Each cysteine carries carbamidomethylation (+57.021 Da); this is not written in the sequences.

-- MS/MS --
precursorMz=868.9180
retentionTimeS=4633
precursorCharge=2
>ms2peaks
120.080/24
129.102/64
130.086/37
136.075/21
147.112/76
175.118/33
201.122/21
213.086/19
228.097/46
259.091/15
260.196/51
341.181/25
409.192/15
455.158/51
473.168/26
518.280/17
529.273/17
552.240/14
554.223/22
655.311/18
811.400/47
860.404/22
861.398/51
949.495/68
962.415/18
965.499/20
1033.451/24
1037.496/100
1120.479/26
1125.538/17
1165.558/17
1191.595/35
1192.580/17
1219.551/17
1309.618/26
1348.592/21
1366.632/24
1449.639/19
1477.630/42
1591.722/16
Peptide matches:
* DRMLSNNMASVEELK, probability 0.98
Modifications: none
Molecular formula: C70H121N21O26S2
Error: -1.1 ppm
Explained intensity: 39%
Cleavages seen: 8 of 14
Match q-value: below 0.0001
Measured neutral mass: 1735.821 Da
Residues whose order the peaks leave open: R2-M8
Peak annotations: {"y1": 147.112, "y2": 260.196, "y4": 518.280, "y14++": 811.400, "b8": 962.415, "b9": 1033.451, "b10": 1120.479, "b11": 1219.551, "b12": 1348.592, "b13": 1477.630, "y1-H2O": 129.102, "y1-NH3": 130.086, "a13": 1449.639, "prec-NH3++": 860.404}

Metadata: The biological source of the sample is Sparus aurata. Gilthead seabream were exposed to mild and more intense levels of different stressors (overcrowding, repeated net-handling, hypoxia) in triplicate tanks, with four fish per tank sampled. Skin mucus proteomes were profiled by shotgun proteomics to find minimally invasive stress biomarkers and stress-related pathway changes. Sample conditions: material: skin mucus; treatment: hypoxia. The digest was prepared with trypsin. Measurements were performed with Q Exactive as the instrument.